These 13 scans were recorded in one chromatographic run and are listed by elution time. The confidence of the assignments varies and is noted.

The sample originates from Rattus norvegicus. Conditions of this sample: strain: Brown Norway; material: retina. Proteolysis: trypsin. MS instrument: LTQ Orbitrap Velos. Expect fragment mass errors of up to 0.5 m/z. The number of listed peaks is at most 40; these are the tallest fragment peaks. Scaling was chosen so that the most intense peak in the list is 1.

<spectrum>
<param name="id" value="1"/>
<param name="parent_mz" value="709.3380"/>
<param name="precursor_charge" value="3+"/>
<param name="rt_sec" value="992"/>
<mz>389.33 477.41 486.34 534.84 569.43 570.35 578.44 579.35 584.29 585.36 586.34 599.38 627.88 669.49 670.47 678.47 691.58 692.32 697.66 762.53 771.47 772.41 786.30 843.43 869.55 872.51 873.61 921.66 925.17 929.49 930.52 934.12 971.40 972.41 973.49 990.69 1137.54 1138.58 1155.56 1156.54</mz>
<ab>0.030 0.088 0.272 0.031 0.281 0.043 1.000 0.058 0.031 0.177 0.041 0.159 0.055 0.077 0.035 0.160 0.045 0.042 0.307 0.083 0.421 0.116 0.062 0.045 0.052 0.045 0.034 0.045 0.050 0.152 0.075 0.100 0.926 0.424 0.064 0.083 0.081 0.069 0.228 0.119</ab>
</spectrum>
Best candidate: GARPSDSN(+0.98)GQPEGTGEPVELK
Reliability: fairly high
Stretches of unproven order: G1-R3, P4-D6, S7-N8, G15-E16, P17-V18, L20-K21
Labelled peaks: 389.33 is y3, 585.36 is y5, 872.51 is y8, 929.49 is y9, 1155.56 is y11, 578.44 is y11++, 921.66 is y18++, 584.29 is b6, 786.30 is b8, 843.43 is b9, 971.40 is b10, 486.34 is b10++, 534.84 is b11++, 599.38 is b12++, 627.88 is b13++, 678.47 is b14++, 869.55 is b18++, 934.12 is b19++, 1137.54 is y11-H2O, 569.43 is y11-H2O++, 477.41 is b10-H2O++, 697.66 is b15-H2O++, 762.53 is b16-H2O++, 771.47 is y7 or b16++, 990.69 is b20++ or y19-H2O++, 586.34 is y5 M+1, 930.52 is y9 M+1, 972.41 is b10 M+1, 1156.54 is y11 M+1

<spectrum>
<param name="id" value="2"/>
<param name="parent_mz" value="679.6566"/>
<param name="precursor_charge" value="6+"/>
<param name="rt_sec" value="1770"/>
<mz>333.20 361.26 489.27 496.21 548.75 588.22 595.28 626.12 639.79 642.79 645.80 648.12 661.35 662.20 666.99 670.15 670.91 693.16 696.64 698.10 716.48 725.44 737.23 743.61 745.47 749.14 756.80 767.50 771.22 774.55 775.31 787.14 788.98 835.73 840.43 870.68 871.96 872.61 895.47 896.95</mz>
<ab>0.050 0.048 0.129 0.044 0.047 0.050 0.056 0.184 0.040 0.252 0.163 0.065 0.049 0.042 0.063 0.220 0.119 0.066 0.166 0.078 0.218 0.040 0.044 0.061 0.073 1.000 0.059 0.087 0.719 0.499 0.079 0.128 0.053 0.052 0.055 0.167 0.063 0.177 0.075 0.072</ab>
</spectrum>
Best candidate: GFQYVLESDHHSGDYKHFREWGSHAHTFQVQSVR selected as M+1
Reliability: fairly high
Stretches of unproven order: G1-Q3, L6-G13, Y15-F28, S32-R34
Labelled peaks: 361.26 is y3, 489.27 is y4, 588.22 is y5, 716.48 is y6, 872.61 is y21+++, 333.20 is b3, 496.21 is b4, 595.28 is b5, 787.14 is b14++

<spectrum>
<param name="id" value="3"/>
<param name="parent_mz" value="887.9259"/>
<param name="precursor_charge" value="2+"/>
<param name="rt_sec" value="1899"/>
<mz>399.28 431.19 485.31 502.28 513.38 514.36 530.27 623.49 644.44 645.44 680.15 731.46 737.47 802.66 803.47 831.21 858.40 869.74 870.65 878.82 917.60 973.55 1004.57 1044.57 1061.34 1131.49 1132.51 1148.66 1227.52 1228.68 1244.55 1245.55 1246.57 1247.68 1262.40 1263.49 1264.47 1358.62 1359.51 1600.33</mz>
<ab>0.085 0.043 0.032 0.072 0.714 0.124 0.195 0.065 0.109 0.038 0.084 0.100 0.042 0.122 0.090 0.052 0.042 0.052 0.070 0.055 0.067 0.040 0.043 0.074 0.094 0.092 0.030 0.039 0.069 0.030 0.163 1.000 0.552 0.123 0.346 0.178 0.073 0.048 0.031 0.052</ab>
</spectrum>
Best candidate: VAMDLPSGSN(+0.98)ASMPLQR
Reliability: fairly high
Stretches of unproven order: V1-M3, P14-R17
Labelled peaks: 513.38 is y4, 644.44 is y5, 731.46 is y6, 802.66 is y7, 917.60 is y8, 1004.57 is y9, 1061.34 is y10, 1148.66 is y11, 1245.55 is y12, 623.49 is y12++, 1358.62 is y13, 680.15 is y13++, 737.47 is y14++, 530.27 is b5, 858.40 is b9, 973.55 is b10, 1131.49 is b12, 1262.40 is b13, 1227.52 is y12-H2O, 1244.55 is b13-H2O, 502.28 is a5, 399.28 is b4-H2O or y3-NH3, 514.36 is y4 M+1, 645.44 is y5 M+1, 1132.51 is b12 M+1, 1246.57 is y12 M+1, 1263.49 is b13 M+1

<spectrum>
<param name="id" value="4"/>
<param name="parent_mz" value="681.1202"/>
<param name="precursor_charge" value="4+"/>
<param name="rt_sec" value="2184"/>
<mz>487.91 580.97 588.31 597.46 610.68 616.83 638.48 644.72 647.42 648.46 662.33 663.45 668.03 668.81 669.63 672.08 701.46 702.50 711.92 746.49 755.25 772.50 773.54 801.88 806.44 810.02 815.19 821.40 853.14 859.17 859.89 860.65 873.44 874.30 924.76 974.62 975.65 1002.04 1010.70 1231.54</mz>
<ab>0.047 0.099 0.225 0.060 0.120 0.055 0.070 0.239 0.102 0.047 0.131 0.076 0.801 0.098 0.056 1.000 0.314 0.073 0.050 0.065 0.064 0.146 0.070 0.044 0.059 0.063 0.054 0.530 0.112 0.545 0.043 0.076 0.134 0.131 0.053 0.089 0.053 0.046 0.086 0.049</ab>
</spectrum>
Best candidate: EAVTHLQAQKAELQAQTTALEQAIK selected as M+1
Reliability: fairly high
Stretches of unproven order: E1-A15, E21-A23
Labelled peaks: 588.31 is y5, 701.46 is y6, 772.50 is y7, 873.44 is y8, 974.62 is y9, 487.91 is y9++, 810.02 is b15++, 924.76 is b17++, 1010.70 is b19++, 821.40 is b23+++, 859.17 is b24+++, 702.50 is y6 M+1, 773.54 is y7 M+1, 975.65 is y9 M+1

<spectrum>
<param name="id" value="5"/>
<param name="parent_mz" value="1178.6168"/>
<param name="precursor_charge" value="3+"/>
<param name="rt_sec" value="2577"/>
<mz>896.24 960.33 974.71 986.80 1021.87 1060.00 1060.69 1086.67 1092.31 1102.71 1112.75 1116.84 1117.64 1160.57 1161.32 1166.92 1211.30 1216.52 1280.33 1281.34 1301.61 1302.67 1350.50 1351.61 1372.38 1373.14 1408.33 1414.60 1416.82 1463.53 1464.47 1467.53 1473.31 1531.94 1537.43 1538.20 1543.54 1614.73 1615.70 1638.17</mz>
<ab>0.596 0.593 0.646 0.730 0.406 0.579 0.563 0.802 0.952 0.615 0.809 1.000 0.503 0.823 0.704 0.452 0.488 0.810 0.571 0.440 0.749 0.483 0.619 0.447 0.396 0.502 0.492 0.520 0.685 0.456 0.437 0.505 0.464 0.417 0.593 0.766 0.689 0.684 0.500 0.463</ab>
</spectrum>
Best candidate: NQLDEGREAVTHLQAQKAELQAQTTALEQAIK selected as M+1
Reliability: high
Stretches of unproven order: N1-D4, G6-V10, Q14-Q16, Q21-A22, T24-A26, Q29-K32
Labelled peaks: 1102.71 is y10, 1301.61 is y12, 1414.60 is y13, 1543.54 is y14, 1614.73 is y15, 1092.31 is y20++, 1160.57 is y21++, 1211.30 is y22++, 1467.53 is y27++, 1531.94 is y28++, 1350.50 is b12, 1463.53 is b13, 896.24 is b16++, 960.33 is b17++, 1116.84 is b20++, 1216.52 is b22++, 1280.33 is b23++, 1416.82 is b26++, 1473.31 is b27++, 1538.20 is b28++, 1060.00 is b19++ or y29+++, 1302.67 is y12 M+1, 1351.61 is b12 M+1, 1464.47 is b13 M+1, 1615.70 is y15 M+1

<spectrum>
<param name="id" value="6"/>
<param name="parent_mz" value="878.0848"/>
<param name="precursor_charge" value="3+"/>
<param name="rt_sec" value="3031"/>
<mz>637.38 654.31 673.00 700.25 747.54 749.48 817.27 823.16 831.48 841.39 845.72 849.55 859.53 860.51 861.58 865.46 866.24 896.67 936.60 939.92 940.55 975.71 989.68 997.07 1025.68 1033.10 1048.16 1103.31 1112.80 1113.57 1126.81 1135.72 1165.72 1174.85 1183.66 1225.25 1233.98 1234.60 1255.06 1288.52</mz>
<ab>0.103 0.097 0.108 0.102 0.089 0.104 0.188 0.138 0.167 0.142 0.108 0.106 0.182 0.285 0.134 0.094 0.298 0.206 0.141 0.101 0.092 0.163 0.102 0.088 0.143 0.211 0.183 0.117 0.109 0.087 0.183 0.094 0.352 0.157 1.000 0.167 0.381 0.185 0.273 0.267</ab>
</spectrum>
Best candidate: YRLPSNVDQSALSC(+57.02)SLSADGMLTF
Reliability: fairly high
Stretches of unproven order: Y1-L12, S13-L16, G20-L22
Labelled peaks: 841.39 is y8, 1288.52 is y12, 673.00 is b12++, 896.67 is b16++, 939.92 is b17++, 975.71 is b18++, 1033.10 is b19++, 1183.66 is b22++, 1233.98 is b23++, 1225.25 is b23-H2O++

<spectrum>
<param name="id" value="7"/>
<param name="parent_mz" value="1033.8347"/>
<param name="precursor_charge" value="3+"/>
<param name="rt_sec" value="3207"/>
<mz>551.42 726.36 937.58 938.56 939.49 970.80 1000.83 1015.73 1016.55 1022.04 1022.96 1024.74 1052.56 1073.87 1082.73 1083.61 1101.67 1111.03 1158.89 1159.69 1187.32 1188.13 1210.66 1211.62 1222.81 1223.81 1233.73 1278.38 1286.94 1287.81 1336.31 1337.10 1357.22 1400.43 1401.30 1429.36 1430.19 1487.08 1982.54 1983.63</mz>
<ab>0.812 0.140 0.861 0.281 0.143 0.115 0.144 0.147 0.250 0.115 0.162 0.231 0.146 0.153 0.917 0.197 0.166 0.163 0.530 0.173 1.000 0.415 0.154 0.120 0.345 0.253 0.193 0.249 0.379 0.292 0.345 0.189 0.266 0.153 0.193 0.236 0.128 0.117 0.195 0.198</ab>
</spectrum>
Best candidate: AGSVLVQAGPWVGYEQAN(+0.98)C(+57.02)KGEQFVFEK
Reliability: very low
Lower-ranked matches: AGSVLVQAGPWVGYEQANC(+57.02)KGEQ(+0.98)FVFEK [very low]; AGSVLVQAGPWVGYEQ(+0.98)ANC(+57.02)KGEQFVFEK [very low]
The peaks do not settle the modification site.
Labelled peaks, assuming the first: 1158.89 is y19++, 1187.32 is y20++, 1286.94 is y22++, 1336.31 is y23++, 726.36 is b8, 1101.67 is y18-H2O++, 1278.38 is y22-H2O++, 1222.81 is b13 or y21++

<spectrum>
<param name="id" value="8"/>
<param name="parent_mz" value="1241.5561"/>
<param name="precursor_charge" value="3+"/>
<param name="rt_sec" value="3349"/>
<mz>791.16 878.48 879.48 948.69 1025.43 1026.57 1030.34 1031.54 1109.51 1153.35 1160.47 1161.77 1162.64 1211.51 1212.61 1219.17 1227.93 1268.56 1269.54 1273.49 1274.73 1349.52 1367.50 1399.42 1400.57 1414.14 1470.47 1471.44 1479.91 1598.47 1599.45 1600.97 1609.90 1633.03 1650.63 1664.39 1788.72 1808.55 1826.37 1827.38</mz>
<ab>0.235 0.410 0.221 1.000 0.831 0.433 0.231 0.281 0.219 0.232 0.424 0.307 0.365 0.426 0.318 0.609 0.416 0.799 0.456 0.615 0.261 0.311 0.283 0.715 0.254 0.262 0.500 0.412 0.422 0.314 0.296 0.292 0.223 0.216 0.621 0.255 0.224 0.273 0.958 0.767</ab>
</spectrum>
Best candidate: ENFIGRQWEIC(+57.02)DDYPSLQAMGWFNNEVGSMK selected as M+1
Reliability: high
Stretches of unproven order: E1-I4, G5-W8, C11-D13, P15-L17, N25-V27, G28-M30
Labelled peaks: 878.48 is y8, 1025.43 is y9, 1211.51 is y10, 1268.56 is y11, 1399.42 is y12, 1470.47 is y13, 1598.47 is y14, 948.69 is y17++, 1030.34 is y18++, 1609.90 is y27++, 1031.54 is b8, 1160.47 is b9, 1273.49 is b10, 1161.77 is b19++, 1227.93 is b20++, 1349.52 is b22++, 1479.91 is b24++, 1650.63 is b27++, 1788.72 is b30++, 1808.55 is b14-H2O, 1153.35 is b19-H2O++ or b19-NH3++, 1600.97 is b26++ or y27-H2O++, 879.48 is y8 M+1, 1026.57 is y9 M+1, 1212.61 is y10 M+1, 1269.54 is y11 M+1, 1400.57 is y12 M+1, 1471.44 is y13 M+1, 1599.45 is y14 M+1

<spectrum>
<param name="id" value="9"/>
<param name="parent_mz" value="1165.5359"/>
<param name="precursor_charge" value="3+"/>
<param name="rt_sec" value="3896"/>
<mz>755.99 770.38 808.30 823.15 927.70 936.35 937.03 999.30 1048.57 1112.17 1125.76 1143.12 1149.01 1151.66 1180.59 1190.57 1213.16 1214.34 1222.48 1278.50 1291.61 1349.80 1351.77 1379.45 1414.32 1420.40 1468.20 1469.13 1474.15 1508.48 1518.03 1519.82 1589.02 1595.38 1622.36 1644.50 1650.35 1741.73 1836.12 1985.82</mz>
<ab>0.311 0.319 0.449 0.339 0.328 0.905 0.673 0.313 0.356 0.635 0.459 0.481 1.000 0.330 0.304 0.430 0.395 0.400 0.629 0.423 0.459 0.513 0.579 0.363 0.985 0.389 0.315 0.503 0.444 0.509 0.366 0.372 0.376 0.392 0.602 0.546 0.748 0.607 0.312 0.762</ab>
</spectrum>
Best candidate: FALNNPEMVEGLVLMN(+0.98)VNPC(+57.02)AEGWMDWAASK
Reliability: very low
Lower-ranked matches: FALN(+0.98)NPEMVEGLVLMNVNPC(+57.02)AEGWMDWAASK [very low]; FALNN(+0.98)PEMVEGLVLMNVNPC(+57.02)AEGWMDWAASK [very low]
The peaks do not settle the modification site.
Labelled peaks, assuming the first: 808.30 is y7, 1508.48 is y13, 1622.36 is y14, 1468.20 is y26++, 1414.32 is b13, 937.03 is b17++, 1222.48 is b22++, 1595.38 is b28++, 1149.01 is b21-H2O++

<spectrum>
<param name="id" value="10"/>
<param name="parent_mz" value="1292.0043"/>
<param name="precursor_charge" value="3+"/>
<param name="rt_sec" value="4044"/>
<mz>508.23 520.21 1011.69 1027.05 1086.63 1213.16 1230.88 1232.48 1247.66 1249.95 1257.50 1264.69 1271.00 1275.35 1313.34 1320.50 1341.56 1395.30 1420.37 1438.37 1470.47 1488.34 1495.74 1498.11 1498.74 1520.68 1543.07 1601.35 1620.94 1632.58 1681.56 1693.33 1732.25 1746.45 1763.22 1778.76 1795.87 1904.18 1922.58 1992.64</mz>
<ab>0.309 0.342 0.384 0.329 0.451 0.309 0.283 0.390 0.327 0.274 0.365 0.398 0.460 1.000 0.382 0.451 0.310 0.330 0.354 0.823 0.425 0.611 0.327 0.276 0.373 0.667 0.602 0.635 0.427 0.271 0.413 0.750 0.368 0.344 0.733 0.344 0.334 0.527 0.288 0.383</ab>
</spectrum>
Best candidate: unknown

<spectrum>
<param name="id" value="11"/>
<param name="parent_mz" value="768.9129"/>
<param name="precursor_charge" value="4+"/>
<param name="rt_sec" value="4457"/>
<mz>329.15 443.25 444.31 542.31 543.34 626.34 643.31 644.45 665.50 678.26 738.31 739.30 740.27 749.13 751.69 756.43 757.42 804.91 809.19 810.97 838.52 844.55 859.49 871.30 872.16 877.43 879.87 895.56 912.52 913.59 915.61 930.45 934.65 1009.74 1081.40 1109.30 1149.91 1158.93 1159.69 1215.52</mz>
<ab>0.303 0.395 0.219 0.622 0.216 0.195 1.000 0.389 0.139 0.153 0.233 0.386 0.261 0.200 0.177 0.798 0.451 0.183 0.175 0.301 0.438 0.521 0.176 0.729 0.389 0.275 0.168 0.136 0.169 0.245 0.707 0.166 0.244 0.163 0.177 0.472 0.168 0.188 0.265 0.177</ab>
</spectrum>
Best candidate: KYRIPADVDPLTITSSLSSDGVLTVNGPR selected as M+1
Reliability: very low
Lower-ranked matches: KYR(+0.98)IPADVDPLTITSSLSSDGVLTVNGPR [very low]
Deamidation and a 13C precursor both add about 1 Da.
Labelled peaks, assuming the first: 329.15 is y3, 443.25 is y4, 542.31 is y5, 643.31 is y6, 756.43 is y7, 912.52 is y9, 844.55 is b7, 879.87 is b16++, 1109.30 is b21++, 1158.93 is b22++, 1215.52 is b23++, 877.43 is b25+++, 626.34 is y6-NH3, 895.56 is y9-NH3, 644.45 is y6 M+1, 757.42 is y7 M+1

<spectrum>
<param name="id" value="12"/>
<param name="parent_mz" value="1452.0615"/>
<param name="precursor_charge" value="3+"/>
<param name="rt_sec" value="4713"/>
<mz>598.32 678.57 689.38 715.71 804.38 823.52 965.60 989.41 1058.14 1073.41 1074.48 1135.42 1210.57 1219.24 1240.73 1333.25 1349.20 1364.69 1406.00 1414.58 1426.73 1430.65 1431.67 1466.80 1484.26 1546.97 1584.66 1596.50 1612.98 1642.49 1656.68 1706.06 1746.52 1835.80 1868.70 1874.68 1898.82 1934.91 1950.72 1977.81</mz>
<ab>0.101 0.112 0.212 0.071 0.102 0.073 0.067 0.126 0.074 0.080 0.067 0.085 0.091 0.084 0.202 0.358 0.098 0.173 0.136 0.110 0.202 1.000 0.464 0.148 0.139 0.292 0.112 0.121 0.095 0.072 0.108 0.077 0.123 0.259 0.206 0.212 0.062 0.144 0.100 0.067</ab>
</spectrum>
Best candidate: ALGPFYPSRLFDQFFGEGLFEYDLLPFLSSTISPYYR selected as M+1
Reliability: fairly high
Stretches of unproven order: A1-R9, L10-D12, Q13-E21, Y22-D23, P26-F27, S29-S33, P34-R37
Labelled peaks: 598.32 is y4, 1073.41 is y9, 1430.65 is y12, 715.71 is y12++, 1656.68 is y14, 1934.91 is y16, 989.41 is b9, 1364.69 is b12, 1210.57 is b21++, 1349.20 is b23++, 1406.00 is b24++, 1584.66 is b27++, 1333.25 is y33-H2O+++ or y11, 1074.48 is y9 M+1, 1431.67 is y12 M+1

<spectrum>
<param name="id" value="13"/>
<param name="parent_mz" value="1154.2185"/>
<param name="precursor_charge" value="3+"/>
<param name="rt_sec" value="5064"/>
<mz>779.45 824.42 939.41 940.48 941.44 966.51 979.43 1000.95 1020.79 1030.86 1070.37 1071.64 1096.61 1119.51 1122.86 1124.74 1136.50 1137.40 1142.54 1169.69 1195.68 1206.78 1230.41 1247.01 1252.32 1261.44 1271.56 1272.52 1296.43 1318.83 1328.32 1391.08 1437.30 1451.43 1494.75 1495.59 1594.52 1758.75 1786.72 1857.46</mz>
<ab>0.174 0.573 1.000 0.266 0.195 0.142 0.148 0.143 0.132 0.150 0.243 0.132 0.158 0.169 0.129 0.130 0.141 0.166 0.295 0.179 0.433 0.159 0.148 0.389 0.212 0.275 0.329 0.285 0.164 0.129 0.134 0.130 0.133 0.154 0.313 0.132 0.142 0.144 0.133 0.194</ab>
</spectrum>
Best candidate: QC(+57.02)DEFVAEYEPLLLEILVEVMDPSFVC(+57.02)SK selected as M+1
Reliability: fairly high
Stretches of unproven order: Q1-F5, A7-E8, P11-E19, P23-K29
Labelled peaks: 824.42 is y7, 939.41 is y8, 1070.37 is y9, 1169.69 is y10, 1391.08 is y24++, 779.45 is b6, 979.43 is b8, 1142.54 is b9, 1271.56 is b10, 1195.68 is b20++, 1261.44 is b21++, 1318.83 is b22++, 966.51 is b16-H2O++, 1137.40 is b19-H2O++, 1252.32 is b21-H2O++, 940.48 is y8 M+1, 1272.52 is b10 M+1